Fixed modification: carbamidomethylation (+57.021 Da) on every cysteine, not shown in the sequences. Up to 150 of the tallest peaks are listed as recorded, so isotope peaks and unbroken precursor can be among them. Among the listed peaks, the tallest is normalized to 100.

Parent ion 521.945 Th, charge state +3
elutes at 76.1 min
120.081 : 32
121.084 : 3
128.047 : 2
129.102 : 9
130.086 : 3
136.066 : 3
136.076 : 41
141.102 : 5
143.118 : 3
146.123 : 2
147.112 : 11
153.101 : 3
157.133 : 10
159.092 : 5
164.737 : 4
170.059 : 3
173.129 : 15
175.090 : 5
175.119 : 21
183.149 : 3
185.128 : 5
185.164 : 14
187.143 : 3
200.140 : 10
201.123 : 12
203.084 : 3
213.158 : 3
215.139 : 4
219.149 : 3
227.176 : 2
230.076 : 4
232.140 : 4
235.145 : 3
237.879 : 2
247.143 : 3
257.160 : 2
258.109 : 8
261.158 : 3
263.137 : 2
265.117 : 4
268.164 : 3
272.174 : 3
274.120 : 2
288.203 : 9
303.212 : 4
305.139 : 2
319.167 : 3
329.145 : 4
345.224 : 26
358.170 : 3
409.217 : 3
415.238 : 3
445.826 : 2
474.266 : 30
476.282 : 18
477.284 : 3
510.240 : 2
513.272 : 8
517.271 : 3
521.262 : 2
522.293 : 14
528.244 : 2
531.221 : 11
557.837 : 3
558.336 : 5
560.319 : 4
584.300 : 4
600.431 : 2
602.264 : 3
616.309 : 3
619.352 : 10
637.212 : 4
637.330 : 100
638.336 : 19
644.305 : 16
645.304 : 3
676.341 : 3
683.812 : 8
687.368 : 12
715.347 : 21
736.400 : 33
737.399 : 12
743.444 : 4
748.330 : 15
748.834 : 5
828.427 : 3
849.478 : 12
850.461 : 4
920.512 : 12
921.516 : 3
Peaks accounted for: y1 +R = 175.119, y2 +G = 232.140, y3 +L = 345.224, y4 +E = 474.266, y5 +Y = 637.330, y5++ = 319.167, y6 +V = 736.400, y7 +L = 849.478, y8 +A = 920.512, b2 +MA = 203.084, b3 +A = 274.120, b6 +GEA = 531.221, b7 +L = 644.305, b8 +A = 715.347, b9 +L = 828.427, a2 = 175.090, a7 = 616.309, int. AL-CO = 157.133, int. AL = 185.128, int. LV-CO = 185.164, int. LV = 213.158, int. VY-CO = 235.145, int. AGE = 258.109, int. VY = 263.137, int. AAGE = 329.145, Y immonium = 136.076, y5 isotope = 638.336, b7 isotope = 645.304, y6 isotope = 737.399, y8 isotope = 921.516
Match: MAAGEALALVYELGR (near certain, 99%)
Chemical formula: C69H114N18O21S | Matched intensity: 57% | Cleavages seen: 11 of 14 | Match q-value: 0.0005 | Source protein: Interferon-related developmental regulator 1 (PSYICH_LOCUS3794, A0A9P0G586) | Organism: Psylliodes chrysocephalus | Precursor neutral mass: 1562.813 Da | Order not fixed by the main ion series: M1-A2, G4-A6

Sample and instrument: Sample: Psylliodes chrysocephalus. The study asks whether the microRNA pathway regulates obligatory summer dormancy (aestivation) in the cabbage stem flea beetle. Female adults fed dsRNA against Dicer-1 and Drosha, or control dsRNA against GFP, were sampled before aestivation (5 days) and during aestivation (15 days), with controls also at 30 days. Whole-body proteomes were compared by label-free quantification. Sample details: material: whole body, adult females (pool of 4). Proteins were digested with trypsin. Precursors were fragmented using HCD; instrument: Q Exactive.